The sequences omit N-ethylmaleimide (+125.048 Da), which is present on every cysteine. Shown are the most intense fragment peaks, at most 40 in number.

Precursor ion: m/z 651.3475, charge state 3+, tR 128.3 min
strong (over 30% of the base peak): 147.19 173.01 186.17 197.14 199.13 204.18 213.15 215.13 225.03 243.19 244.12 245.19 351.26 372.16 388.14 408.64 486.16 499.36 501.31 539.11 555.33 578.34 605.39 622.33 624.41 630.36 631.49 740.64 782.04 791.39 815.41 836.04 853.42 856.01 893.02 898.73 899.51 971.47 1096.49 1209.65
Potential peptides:
* (ac)-LSEEELLDKLEIFFGK (prob. 90%)
Precursor mass error: +0.8 ppm
Assignments: 351.26: y3, 215.13: a2, 204.18: y2, 1096.49: y9, 243.19: b2, 853.42: y7, 147.19: y1, 791.39: y13 2+, 605.39: y10 2+, 740.64: y6, 1209.65: y10, 630.36: b5, 486.16: b8 2+, 372.16: b3, 501.31: b4, 971.47: b8, 186.17: y2-H2O

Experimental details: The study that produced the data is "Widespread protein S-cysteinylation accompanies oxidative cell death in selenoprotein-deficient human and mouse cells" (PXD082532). The study's record names Homo sapiens and Mus musculus. The study asks whether disrupting selenocysteine metabolism upstream of GPX4 drives oxidative cell death, measuring protein S-cysteinylation. PSTK-knockout human HT-1080 cells and Txnrd1-knockout mouse Pfa1 cells were treated with or without buthionine sulfoximine to deplete glutathione, in the presence of liproxstatin-1, and cysteinylated, NEM-capped and unmodified cysteines were quantified in the same run. The sample: extract: in-gel tryptic digest. Cleavage enzyme: trypsin. MS2 spectra: HCD, acquired on Orbitrap Fusion Lumos. The fragment scans are low resolution (about ±0.5 m/z).